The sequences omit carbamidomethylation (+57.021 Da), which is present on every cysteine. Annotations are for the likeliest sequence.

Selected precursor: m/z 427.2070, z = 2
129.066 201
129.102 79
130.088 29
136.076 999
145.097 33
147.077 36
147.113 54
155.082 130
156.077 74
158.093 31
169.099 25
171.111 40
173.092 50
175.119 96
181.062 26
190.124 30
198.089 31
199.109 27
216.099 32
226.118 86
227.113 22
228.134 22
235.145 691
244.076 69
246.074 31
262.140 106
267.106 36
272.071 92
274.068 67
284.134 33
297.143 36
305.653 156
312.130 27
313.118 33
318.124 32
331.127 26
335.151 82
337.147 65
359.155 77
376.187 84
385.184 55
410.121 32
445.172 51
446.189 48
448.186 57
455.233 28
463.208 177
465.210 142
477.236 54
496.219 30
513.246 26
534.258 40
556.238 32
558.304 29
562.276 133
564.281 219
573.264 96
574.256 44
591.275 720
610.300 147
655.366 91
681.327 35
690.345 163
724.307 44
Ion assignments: 147.113 is y1 +K | 262.140 is y2 +D | 376.187 is y3 +N | 477.236 is y4 +T | 534.258 is y5 +G | 591.275 is y6 +G | 690.345 is y7 +V | 129.102 is y1-H2O | 130.088 is y1-NH3 | 359.155 is y3-NH3 | 573.264 is y6-H2O | 574.256 is b6-H2O | 235.145 is a2 | 198.089 is internal TN-H2O | 216.099 is internal TN | 313.118 is internal TND-H2O | 331.127 is internal TND | 136.076 is Imm-Y
Candidate: YVGGTNDK (high, 99%)
Modifications: none
Elemental formula: C36H56N10O14
Theoretical neutral mass: 852.3977 Da
Explained intensity: 53%
Backbone bonds with an ion: 7 of 7
Protein: Heme-binding protein 1 (Hebp1, Q9R257)
Species: Mus musculus

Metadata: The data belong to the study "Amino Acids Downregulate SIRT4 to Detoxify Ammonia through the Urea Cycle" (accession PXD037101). The sample was taken from Mus musculus. Sample conditions: material: liver; extract: carbamyl-lysine peptide immunoenrichment. Digestion protease: trypsin. MS/MS on Orbitrap Fusion Lumos, fragmentation by HCD.